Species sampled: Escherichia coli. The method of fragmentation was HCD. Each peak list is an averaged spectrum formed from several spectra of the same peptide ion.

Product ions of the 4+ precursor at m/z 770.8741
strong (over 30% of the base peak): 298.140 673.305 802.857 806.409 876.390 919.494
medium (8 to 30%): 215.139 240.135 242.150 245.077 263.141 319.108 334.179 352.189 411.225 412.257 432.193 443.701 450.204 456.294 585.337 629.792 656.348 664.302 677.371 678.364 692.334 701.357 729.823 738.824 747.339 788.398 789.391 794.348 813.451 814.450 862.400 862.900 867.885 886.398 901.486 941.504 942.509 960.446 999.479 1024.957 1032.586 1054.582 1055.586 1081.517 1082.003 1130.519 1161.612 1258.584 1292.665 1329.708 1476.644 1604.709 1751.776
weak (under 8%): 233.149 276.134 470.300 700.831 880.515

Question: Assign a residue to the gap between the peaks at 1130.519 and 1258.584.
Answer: The interval measures 128.065 and matches glutamine (Q), residue mass 128.059.

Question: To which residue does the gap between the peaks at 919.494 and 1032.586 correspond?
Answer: Spacing 113.092 -> leucine or isoleucine (L/I), residue mass 113.084.

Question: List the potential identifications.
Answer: KC[Carbamidomethyl]SMIEHIMQSMQFPAELIEKVC[Carbamidomethyl]GTI
Conf.: 99%

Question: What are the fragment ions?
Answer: y2-H2O = 215.139; y2 = 233.149; int(QF) = 276.134; int(PAE) = 298.140; int(C[Carbamidomethyl]GT) = 319.108; int(PAEL) = 411.225; y4-H2O = 432.193; b7++ = 443.701; y4 = 450.204; int(IEKV) = 470.300; b10++ = 629.792; y12-H2O++ = 656.348; b11-H2O++ = 664.302; b11++ = 673.305; y6 = 677.371; y6 iso1 = 678.364; b12-H2O++ = 729.823; b12++ = 738.824; y7-H2O = 788.398; y7-NH3 = 789.391; b13-NH3++ = 794.348; b13++ = 802.857; y7 = 806.409; b14-NH3++ = 867.885; b14++ = 876.390; b7 = 886.398; y8-H2O = 901.486; y8 = 919.494; b16++ = 960.446; b8 = 999.479; b17++ = 1024.957; y9 = 1032.586; b18++ = 1081.517; b18++ iso1 = 1082.003; b9 = 1130.519; y10 = 1161.612; b10 = 1258.584; y12 = 1329.708; b12 = 1476.644; b13 = 1604.709; b14 = 1751.776

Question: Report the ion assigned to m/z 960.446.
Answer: For m/z 960.446, the assignment is b16++: the first 16 residues (KCSMIEHIMQSMQFPA), charge 2+.

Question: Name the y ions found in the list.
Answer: y2, y4, y6, y7, y8, y9, y10 and y12.

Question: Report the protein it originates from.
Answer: Negative modulator of initiation of replication (seqA, P0AFY8), residues 156 to 181.

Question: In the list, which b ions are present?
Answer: b7, b8, b9, b10, b11, b12, b13, b14, b16, b17 and b18.